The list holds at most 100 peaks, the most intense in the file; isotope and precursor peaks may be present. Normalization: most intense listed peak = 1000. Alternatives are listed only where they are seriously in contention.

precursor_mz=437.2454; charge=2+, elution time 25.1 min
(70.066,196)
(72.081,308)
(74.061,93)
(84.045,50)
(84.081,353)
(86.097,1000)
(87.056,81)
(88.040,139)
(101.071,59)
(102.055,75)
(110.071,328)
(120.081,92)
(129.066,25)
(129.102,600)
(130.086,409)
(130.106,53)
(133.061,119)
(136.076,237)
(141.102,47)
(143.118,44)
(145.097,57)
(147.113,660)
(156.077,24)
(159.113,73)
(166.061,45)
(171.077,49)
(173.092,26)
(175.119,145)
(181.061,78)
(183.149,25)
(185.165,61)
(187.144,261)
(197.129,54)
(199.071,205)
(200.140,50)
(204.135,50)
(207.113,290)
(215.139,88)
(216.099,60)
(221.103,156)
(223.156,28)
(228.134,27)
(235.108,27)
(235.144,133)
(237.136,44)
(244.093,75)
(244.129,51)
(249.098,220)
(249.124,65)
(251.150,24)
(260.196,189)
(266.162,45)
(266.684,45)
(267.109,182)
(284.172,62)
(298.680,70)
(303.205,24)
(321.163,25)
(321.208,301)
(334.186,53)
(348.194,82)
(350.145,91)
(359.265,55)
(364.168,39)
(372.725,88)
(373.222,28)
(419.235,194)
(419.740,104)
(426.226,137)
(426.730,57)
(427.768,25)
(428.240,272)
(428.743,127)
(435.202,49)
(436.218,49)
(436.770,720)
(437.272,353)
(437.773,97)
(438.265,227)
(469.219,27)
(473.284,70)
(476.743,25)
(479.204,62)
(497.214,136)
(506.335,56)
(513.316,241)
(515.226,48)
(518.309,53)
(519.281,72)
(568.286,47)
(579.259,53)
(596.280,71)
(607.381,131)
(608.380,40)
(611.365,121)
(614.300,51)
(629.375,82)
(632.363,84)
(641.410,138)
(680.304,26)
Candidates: {"EHTFVIK": "99%"}
Calculated monoisotopic mass: 872.4756 Da
Matched intensity: 45%
Fragment annotation:
| m/z | ion |
|---|---|
| 86.097 | Imm-L/I |
| 147.113 | y1 |
| 129.102 | y1-H2O |
| 130.086 | y1-NH3 |
| 84.081 | Imm-K-NH3 |
| 110.071 | Imm-H |
| 72.081 | Imm-V |
| 428.240 | p-H2O²⁺ |
| 249.098 | b2-H2O |
| 260.196 | y2 |
| 267.109 | b2 |
| 497.214 | b4-H2O |
| 607.381 | y5 |
| 428.743 | p-H2O²⁺+i |
| 74.061 | Imm-T |
| 120.081 | Imm-F |
| 350.145 | b3-H2O |
| 372.725 | y6²⁺ |
| 348.194 | int. TFV |
| 102.055 | a1 |
| 596.280 | b5-H2O |
| 506.335 | y4 |
| 359.265 | y3 |
| 130.106 | y1-H2O+i |
| 614.300 | b5 |
| 84.045 | Imm-E-H2O |
| 515.226 | b4 |
| 608.380 | y5+i |

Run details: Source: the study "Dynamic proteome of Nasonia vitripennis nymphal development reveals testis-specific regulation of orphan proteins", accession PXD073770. Sample species: Nasonia vitripennis. The enzyme used for digestion was trypsin. Spectra were acquired on Q Exactive HF.